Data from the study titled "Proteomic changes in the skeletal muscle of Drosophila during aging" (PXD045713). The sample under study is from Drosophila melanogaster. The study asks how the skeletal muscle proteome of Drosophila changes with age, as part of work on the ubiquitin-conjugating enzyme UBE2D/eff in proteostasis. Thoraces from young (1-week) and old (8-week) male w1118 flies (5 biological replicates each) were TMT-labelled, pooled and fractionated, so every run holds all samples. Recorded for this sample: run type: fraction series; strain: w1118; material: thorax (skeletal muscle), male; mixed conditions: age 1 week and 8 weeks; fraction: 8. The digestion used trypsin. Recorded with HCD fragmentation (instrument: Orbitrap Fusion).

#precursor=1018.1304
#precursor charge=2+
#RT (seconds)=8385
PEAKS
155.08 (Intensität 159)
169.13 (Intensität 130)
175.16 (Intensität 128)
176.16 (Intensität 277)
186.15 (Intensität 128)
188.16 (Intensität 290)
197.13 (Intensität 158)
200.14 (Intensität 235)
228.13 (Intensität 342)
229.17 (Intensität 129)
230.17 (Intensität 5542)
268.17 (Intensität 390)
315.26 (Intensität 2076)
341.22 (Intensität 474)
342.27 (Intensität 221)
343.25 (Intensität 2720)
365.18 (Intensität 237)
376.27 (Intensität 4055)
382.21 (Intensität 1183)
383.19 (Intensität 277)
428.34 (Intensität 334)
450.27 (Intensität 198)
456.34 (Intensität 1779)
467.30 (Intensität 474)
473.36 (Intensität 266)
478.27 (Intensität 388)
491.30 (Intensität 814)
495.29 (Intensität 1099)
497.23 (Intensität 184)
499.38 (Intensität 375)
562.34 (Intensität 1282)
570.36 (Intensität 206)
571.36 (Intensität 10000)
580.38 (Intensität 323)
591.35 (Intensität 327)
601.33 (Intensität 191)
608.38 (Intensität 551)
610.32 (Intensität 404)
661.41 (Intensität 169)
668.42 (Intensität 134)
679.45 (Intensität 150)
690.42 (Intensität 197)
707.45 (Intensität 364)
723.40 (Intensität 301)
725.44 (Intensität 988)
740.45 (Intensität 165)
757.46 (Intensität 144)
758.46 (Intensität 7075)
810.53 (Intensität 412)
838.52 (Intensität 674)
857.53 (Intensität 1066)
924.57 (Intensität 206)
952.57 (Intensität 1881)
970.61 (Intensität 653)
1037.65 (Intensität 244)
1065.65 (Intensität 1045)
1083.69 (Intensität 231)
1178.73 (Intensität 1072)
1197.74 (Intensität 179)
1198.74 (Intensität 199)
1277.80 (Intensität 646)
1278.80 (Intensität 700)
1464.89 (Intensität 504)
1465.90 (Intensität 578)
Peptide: (+229.16)-ILDPGLNILVPVADK(+229.16)
Estimated confidence: 99%
Next best: n/a
Molecular formula: C89[13C]8H165N19[15N]2O25 | Calculated monoisotopic mass: 2034.2495 Da | Explained intensity: 90% | Bonds covered: 14 of 14 | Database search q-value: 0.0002 | Source protein: SD03319p (Stoml2, Q8T3K9) | Species: Drosophila melanogaster | Order taken from the database: none
Ion assignments: 571.36 b3 | 758.46 y5 | 230.17 intact tag | 376.27 y1 | 343.25 b1 | 315.26 a1 | 952.57 b7 | 456.34 b2 | 562.34 y3 | 382.21 PGLN internal | 495.29 PGLNI internal | 1178.73 b9 | 857.53 y6 | 1065.65 b8 | 725.44 b5 | 491.30 y2 | 1278.80 b10+i | 838.52 b6 | 970.61 y7 | 1277.80 b10 | 1465.90 y12+i | 608.38 PGLNIL internal | 1464.89 y12 | 341.22 LNI internal | 810.53 a6 | 268.17 PGL internal | 228.13 LN internal | 428.34 a2 | 383.19 LDPG internal | 1037.65 a8 | 200.14 LN-28 internal | 1083.69 y8 | 924.57 a7 | 1198.74 y9+i | 1197.74 y9 | 661.41 y4 | 740.45 y5-18 | 155.08 PG internal | 197.13 VP internal | 668.42 b4 | 169.13 VP-28 internal